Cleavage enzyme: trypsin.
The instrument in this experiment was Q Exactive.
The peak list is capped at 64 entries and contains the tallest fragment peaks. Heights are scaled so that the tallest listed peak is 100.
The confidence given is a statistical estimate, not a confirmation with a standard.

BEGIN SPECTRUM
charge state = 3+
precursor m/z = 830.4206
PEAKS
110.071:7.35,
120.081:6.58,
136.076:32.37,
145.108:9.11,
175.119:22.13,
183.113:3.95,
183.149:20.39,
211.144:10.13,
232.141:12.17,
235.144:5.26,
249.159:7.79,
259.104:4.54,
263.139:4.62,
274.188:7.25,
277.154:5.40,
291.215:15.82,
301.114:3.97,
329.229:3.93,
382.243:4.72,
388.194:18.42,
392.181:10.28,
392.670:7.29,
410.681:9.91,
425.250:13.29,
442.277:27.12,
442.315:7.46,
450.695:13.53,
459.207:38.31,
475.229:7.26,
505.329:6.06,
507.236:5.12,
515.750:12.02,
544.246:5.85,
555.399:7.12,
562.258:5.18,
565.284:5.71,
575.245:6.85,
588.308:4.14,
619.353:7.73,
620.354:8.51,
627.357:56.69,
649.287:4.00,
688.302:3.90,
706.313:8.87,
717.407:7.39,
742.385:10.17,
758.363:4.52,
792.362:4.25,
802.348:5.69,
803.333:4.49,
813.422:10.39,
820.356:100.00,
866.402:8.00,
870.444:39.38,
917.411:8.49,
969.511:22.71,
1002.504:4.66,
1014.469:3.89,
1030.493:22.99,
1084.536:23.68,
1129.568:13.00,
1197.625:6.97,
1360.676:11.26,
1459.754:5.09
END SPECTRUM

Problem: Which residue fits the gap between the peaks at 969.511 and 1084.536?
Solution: Peak-to-peak difference 115.025; matches aspartate (D), residue mass 115.027.

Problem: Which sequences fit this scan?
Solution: (itraq4)-GAN(deam)SSSGNPLVYLDVGADGQPLGR (confidence 0.95)

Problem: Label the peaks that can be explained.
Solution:
  136.076 immonium Y
  145.108 whole tag
  175.119 y1
  183.149 internal PL-CO
  211.144 internal PL
  232.141 y2
  235.144 internal VY-CO
  249.159 internal YL-CO
  259.104 internal SGN
  263.139 internal VY
  277.154 internal YL
  301.114 internal DGQ
  388.194 b3
  392.181 internal YLD
  425.250 y4-NH3
  442.277 y4
  475.229 b4
  544.246 b5-H2O
  562.258 b5
  627.357 y6
  649.287 b6
  688.302 b7-H2O
  706.313 b7
  742.385 y7
  792.362 a8
  802.348 b8-H2O
  803.333 b8-NH3
  813.422 y8
  820.356 b8
  870.444 y9
  917.411 b9
  969.511 y10
  1002.504 a10
  1030.493 b10
  1084.536 y11
  1129.568 b11
  1197.625 y12
  1360.676 y13
  1459.754 y14

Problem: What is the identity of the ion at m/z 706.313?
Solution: The identity of the m/z 706.313 peak is b7: the first 7 residues (GANSSSG), charge 1+.

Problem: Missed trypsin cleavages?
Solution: None present.

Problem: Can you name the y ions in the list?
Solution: y1, y2, y4, y6, y7, y8, y9, y10, y11, y12, y13 and y14.

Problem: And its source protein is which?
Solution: Peptidyl-prolyl cis-trans isomerase F, mitochondrial (Ppif, Q99KR7), residues 37 to 60; number of other genes with the same peptide: 1.